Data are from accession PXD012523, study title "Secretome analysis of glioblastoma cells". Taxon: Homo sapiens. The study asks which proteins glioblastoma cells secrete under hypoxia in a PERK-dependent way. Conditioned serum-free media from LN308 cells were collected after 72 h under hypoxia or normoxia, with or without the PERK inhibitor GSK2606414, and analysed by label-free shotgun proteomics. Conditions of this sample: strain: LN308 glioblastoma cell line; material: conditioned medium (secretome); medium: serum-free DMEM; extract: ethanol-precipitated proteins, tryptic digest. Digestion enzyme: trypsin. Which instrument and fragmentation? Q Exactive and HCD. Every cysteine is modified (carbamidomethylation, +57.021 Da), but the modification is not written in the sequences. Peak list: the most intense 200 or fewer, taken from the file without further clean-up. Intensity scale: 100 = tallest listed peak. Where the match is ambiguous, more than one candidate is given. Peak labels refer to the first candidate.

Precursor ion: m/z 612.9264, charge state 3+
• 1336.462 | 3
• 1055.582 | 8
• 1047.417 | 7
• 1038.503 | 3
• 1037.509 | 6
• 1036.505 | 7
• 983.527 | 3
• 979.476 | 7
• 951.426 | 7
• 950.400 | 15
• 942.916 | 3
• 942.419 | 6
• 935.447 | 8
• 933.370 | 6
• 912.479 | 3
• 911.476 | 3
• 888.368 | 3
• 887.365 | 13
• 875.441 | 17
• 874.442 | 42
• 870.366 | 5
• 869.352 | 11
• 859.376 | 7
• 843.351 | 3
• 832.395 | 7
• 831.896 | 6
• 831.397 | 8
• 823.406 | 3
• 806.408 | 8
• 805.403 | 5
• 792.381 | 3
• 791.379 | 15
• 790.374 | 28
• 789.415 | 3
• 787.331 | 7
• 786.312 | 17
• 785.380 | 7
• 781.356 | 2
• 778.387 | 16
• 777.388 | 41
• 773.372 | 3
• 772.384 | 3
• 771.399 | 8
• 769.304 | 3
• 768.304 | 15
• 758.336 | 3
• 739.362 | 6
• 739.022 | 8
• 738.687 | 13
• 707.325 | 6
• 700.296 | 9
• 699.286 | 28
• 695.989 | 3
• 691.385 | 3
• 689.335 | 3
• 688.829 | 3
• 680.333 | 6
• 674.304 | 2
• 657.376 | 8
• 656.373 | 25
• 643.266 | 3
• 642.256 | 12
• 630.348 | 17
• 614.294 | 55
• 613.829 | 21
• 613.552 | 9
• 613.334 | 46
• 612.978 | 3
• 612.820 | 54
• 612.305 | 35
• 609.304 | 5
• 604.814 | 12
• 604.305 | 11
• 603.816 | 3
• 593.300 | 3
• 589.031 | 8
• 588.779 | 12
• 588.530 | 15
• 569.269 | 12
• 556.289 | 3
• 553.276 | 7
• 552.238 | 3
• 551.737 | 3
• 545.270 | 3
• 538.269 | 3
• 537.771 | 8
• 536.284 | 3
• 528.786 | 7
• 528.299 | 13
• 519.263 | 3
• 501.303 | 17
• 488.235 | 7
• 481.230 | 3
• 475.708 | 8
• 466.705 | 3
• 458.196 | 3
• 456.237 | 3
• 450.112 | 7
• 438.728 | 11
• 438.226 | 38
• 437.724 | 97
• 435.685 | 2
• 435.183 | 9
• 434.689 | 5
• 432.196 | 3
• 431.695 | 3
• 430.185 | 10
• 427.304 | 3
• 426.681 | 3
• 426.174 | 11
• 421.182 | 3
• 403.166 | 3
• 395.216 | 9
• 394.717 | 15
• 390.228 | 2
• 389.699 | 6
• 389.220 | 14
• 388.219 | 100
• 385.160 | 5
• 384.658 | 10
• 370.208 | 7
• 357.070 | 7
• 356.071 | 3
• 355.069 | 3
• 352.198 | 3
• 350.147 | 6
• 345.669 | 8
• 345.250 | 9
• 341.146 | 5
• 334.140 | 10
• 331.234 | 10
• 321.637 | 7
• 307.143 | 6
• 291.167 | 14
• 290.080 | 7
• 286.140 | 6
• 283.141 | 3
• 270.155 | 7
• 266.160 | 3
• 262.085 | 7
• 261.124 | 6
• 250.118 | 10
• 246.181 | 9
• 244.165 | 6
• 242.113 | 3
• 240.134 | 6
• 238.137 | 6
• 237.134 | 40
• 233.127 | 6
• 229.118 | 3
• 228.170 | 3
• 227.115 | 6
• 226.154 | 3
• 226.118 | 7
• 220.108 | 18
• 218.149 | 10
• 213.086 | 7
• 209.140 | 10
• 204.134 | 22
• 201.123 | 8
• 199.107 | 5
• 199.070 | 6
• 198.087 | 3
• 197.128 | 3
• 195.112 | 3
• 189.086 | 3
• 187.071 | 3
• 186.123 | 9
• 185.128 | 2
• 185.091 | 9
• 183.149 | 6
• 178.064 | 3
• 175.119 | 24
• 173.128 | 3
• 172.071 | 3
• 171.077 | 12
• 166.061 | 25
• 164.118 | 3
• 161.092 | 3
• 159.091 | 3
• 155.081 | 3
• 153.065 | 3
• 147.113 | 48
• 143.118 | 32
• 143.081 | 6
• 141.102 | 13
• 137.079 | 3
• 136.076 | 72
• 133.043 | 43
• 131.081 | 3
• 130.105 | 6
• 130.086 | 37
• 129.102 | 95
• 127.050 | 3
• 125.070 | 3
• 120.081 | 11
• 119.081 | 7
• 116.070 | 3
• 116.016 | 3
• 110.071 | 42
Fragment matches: 147.113: y1 +K, 204.134: y2 +G, 291.167: y3 +S, 388.219: y4 +P, 501.303: y5 +L, 630.348: y6 +E, 790.374: y7 +C, 950.400: y8 +C, 475.708: y8++, 270.155: b2 +[+26.0157]-SR, 430.185: b3 +C, 642.256: b5 +PD, 321.637: b5++, 699.286: b6 +G, 350.147: b6++, 786.312: b7 +S, 887.365: b8 +T, 1336.462: b11 +CCE, 129.102: y1-H2O, 130.086: y1-NH3, 186.123: y2-H2O, 370.208: y4-H2O, 933.370: y8-NH3, 466.705: y8-H2O++, 341.146: b6-H2O++, 768.304: b7-H2O, 384.658: b7-H2O++, 869.352: b8-H2O, 435.183: b8-H2O++, 859.376: a8, 242.113: int(PSG), 403.166: int(CEL), 450.112: int(CCE), 133.043: imm. C(cam), 130.105: y1-H2O M+1, 385.160: b7-H2O++ M+1, 389.220: y4 M+1, 435.685: b8-H2O++ M+1, 643.266: b5 M+1, 769.304: b7-H2O M+1, 791.379: y7 M+1, 792.381: y7 M+2, 888.368: b8 M+1
Call: [+26.0157]-SRCPDGSTCCELPSGK
Est. probability: 80%
Neutral mass: 1835.757 Da